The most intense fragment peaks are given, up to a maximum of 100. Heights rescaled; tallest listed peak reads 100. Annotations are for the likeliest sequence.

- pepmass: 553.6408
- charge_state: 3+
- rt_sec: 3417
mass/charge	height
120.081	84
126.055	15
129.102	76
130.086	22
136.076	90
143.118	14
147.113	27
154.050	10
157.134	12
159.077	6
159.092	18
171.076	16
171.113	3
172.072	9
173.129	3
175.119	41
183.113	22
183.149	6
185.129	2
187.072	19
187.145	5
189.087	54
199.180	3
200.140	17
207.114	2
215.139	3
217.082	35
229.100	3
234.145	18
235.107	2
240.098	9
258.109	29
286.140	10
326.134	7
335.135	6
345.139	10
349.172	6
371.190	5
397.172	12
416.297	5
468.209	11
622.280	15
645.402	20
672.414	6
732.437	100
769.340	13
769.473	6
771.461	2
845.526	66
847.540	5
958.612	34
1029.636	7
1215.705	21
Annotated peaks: 175.119 y1 +R, 416.297 y3 +LK, 645.402 y5 +TQ, 732.437 y6 +S, 845.526 y7 +L, 958.612 y8 +L, 1029.636 y9 +A, 1215.705 y11 +DA, 217.082 b2 +SE, 345.139 b3 +Q, 200.140 y3-NH3 2+, 189.087 a2, 258.109 int DAA, 286.140 int VDA, 371.190 int DAAL
Best hit: SEQVDAALLSTQLKR
Confidence in the match: 99%
Precursor error: +0.4 ppm
Matched intensity: 44%
Bonds covered: 10 of 14
Precursor neutral mass: 1657.901 Da

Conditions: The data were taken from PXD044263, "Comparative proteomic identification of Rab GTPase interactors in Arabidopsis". Sampled organism(s): Arabidopsis thaliana. The sample: strain: Col-0; material: roots; treatment: naphthyl acetic acid; dose: 5 µM; time: 3 days after treatment (17 days growth); medium: 0.3x Murashige and Skoog, 1% sucrose, liquid; extract: anti-GFP co-immunoprecipitation of crosslinked microsomes. The digesting enzyme was trypsin. Spectra from Q Exactive.